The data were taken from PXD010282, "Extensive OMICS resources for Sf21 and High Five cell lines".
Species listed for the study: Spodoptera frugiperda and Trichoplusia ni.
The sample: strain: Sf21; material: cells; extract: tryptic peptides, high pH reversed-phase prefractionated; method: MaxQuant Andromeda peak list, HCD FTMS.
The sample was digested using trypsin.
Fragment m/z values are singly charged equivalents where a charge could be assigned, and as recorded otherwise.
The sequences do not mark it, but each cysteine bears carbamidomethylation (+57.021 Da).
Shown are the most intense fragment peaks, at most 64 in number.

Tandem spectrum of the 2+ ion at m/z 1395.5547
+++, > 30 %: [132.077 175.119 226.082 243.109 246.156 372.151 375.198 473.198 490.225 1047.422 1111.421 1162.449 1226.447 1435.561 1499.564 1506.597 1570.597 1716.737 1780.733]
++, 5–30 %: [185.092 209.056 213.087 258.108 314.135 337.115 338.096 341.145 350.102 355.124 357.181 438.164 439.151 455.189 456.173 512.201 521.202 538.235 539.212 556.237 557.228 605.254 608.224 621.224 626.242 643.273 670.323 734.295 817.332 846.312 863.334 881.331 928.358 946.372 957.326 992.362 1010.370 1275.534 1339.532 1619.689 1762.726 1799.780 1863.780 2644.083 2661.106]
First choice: NQETTSSDM(ox)PLACLDTEM(ox)EDDEAR - near certain, 99%
PTMs: oxidation on M9 and oxidation on M18
Theoretical neutral mass: 2789.0950 Da
Matched intensity: 84%
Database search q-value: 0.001
Fragment assignments:
| m/z | ion |
|---|---|
| 175.119 | y1 |
| 246.156 | y2 |
| 375.198 | y3 |
| 490.225 | y4 |
| 605.254 | y5 |
| 734.295 | y6 |
| 881.331 | y7 |
| 1111.421 | y9 |
| 1226.447 | y10 |
| 1339.532 | y11 |
| 1499.564 | y12 |
| 1570.597 | y13 |
| 243.109 | b2 |
| 372.151 | b3 |
| 473.198 | b4 |
| 863.334 | b8 |
| 1010.370 | b9 |
| 1780.733 | b16 |
| 817.332 | y7-CH4SO |
| 946.372 | y8-CH4SO |
| 1047.422 | y9-CH4SO |
| 1162.449 | y10-CH4SO |
| 1275.534 | y11-CH4SO |
| 1435.561 | y12-CH4SO |
| 1506.597 | y13-CH4SO |
| 1619.689 | y14-CH4SO |
| 1716.737 | y15-CH4SO |
| 1863.780 | y16-CH4SO |
| 226.082 | b2-NH3 |
| 355.124 | b3-NH3 |
| 455.189 | b4-H2O |
| 456.173 | b4-NH3 |
| 556.237 | b5-H2O |
| 643.273 | b6-H2O |
| 846.312 | b8-NH3 |
| 992.362 | b9-H2O |
| 1762.726 | b16-H2O |
| 258.108 | int. QE |
| 350.102 | int. SDM(ox) |
| 670.323 | int. PLACLD |